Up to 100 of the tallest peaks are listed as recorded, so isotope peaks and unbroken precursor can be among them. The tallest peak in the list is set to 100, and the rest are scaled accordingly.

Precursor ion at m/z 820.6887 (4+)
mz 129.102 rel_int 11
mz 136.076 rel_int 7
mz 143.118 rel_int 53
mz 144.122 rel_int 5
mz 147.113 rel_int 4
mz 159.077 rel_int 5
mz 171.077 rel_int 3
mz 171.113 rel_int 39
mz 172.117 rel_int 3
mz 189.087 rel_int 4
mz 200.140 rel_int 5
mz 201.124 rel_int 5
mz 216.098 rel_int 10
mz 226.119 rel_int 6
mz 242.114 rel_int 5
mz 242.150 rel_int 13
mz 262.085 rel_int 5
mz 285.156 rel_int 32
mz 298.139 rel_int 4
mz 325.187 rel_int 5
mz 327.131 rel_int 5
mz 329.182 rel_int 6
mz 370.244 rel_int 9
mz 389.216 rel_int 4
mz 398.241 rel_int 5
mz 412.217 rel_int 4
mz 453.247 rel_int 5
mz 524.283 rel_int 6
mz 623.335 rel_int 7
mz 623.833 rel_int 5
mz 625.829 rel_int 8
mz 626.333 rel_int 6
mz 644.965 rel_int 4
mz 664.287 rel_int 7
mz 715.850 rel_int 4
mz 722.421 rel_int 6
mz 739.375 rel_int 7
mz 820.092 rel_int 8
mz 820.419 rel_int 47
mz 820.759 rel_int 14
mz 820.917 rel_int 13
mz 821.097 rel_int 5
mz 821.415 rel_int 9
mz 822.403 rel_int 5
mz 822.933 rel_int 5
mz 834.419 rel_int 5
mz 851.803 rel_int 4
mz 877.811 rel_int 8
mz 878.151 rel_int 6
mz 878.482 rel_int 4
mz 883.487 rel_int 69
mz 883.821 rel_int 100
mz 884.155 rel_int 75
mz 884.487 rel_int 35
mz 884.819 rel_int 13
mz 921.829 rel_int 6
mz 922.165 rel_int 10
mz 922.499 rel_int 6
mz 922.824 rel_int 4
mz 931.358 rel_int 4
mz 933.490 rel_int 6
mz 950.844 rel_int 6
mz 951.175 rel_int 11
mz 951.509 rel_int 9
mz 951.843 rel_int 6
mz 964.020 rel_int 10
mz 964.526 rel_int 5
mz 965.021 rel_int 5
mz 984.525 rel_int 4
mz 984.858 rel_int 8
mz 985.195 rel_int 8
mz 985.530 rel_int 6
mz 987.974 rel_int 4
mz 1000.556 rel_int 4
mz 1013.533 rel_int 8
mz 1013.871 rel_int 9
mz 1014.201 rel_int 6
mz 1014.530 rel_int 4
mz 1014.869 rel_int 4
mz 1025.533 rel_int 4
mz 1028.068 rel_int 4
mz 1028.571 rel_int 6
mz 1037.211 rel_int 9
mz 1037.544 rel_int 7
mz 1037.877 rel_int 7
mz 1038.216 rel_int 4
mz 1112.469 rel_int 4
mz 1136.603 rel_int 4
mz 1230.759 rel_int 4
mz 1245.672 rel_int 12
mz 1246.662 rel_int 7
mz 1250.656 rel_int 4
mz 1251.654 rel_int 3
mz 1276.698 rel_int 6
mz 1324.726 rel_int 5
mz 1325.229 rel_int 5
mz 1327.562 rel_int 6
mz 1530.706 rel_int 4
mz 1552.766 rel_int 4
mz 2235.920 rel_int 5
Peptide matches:
1. GIASTSDPPTANIKPTPVVSTPSKVTAAAMAGNK (prob. 0.99)
Modifications: none
Molecular formula: C141H239N39O48S
Calculated mass: 3278.7180 Da
Explained intensity: 64%
Bond coverage: 13 of 33
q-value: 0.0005
Protein match: Nucleoprotein TPR (TPR, P12270)
Protein positions: 1657-1690
Measured neutral mass: 3278.726 Da
Residues whose order the peaks leave open: G1-I2, P8-I13, P15-T21, P22-K24, T26-M30, A31-N33
Fragment assignments: 147.113 y1; 389.216 y4; 834.419 y9; 933.490 y10; 1245.672 y13; 623.335 y13^2+; 964.020 y20^2+; 1028.068 y21^2+; 1324.726 y27^2+; 883.487 y27^3+; 921.829 y28^3+; 950.844 y29^3+; 984.525 y30^3+; 1013.533 y31^3+; 1037.211 y32^3+; 171.113 b2; 242.150 b3; 329.182 b4; 129.102 y1-H2O; 412.217 b5-H2O; 143.118 a2; 159.077 int AS; 171.077 int ST-H2O; 189.087 int ST; 201.124 int VT; 144.122 a2 iso1; 172.117 b2 iso1; 623.833 y13^2+ iso1; 883.821 y27^3+ iso1; 884.155 y27^3+ iso2; 884.487 y27^3+ iso3; 922.165 y28^3+ iso1; 922.499 y28^3+ iso2; 951.175 y29^3+ iso1; 951.509 y29^3+ iso2; 951.843 y29^3+ iso3; 964.526 y20^2+ iso1; 965.021 y20^2+ iso2; 984.858 y30^3+ iso1; 985.195 y30^3+ iso2; 985.530 y30^3+ iso3; 1013.871 y31^3+ iso1; 1014.201 y31^3+ iso2; 1014.530 y31^3+ iso3; 1028.571 y21^2+ iso1; 1037.544 y32^3+ iso1; 1037.877 y32^3+ iso2; 1038.216 y32^3+ iso3; 1325.229 y27^2+ iso1

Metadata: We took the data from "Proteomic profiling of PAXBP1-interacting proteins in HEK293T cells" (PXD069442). Sample origin: Homo sapiens. Coomassie-stained gel slices destained, reduced (DTT), alkylated (iodoacetamide), trypsin-digested overnight; peptides on Acclaim PepMap C18 nano-column, EASY-nLC 1200, Orbitrap Exploris 480 with FAIMS (CV -45 V), DDA, HCD NCE 29%. The sample: strain: HEK293T; material: cells; extract: in-gel tryptic digest of gel slices. The peptides result from digestion with trypsin. The method of fragmentation was HCD.